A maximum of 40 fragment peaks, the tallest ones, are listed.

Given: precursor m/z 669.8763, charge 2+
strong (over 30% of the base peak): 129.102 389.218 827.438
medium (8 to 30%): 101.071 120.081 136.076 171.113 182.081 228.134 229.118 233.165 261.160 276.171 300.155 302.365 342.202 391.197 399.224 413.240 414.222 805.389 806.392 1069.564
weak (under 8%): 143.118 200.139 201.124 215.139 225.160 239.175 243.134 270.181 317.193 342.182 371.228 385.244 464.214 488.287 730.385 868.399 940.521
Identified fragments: no ion series assigned
Sequences that fit: no reliable match
Measured neutral mass: 1337.738 Da

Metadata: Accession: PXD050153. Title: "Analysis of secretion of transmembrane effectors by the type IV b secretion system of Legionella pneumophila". Sample source (organism): Legionella pneumophila. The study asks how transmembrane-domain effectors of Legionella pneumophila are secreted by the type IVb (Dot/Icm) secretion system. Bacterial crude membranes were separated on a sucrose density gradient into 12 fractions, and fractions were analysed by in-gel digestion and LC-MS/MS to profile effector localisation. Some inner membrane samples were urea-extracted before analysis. Proteins were subjected to digestion with trypsin. Instrument used: Q Exactive. Fragmentation used: HCD.